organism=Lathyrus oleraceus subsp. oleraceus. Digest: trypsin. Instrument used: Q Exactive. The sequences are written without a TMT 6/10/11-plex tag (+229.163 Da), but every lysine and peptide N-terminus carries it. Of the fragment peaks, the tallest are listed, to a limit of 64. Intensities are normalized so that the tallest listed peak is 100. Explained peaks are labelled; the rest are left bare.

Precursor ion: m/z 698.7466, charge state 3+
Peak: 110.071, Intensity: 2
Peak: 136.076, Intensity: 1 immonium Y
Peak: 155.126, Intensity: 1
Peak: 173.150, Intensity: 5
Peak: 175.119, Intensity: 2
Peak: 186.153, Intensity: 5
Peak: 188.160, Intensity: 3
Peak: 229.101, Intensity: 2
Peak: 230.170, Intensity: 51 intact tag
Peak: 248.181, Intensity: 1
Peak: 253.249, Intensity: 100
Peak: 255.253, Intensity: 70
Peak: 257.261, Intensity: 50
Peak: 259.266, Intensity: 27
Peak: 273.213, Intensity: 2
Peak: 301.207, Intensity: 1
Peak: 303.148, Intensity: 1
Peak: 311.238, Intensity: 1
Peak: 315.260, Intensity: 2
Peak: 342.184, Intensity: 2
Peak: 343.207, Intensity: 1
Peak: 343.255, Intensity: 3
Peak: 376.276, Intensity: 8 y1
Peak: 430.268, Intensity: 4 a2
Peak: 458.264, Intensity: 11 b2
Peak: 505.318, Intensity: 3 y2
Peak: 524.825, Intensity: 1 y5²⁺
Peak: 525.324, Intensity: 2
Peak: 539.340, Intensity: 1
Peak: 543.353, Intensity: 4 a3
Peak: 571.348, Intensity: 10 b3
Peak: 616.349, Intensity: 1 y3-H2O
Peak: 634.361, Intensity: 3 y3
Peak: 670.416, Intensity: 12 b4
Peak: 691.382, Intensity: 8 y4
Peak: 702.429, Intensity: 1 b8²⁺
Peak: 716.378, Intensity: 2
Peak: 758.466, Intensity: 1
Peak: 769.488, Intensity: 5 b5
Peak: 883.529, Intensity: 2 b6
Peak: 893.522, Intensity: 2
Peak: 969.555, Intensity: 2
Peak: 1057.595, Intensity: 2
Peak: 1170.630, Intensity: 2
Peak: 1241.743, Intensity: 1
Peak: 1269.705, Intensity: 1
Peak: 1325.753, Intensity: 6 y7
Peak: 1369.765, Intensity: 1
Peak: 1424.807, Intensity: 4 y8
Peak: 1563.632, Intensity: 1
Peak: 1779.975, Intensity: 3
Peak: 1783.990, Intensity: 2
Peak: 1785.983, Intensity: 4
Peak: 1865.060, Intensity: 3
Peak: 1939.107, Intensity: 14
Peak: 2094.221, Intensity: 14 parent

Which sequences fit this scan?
{"PMIVVNYKGEEK": "very high"}

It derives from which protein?
Heat shock protein hsp70 (hsp70, Q40980, Pisum sativum), residues 104 to 115; number of other genes with the same peptide: 2.

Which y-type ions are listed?
y1, y2, y3, y4, y5, y7 and y8.

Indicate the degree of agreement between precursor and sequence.
Calculated m/z 698.7461 implies an error of +0.8 ppm.

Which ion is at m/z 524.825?
Ion: y5²⁺. m/z: 524.825. Corresponds to the last 5 residues (KGEEK), charge 2+.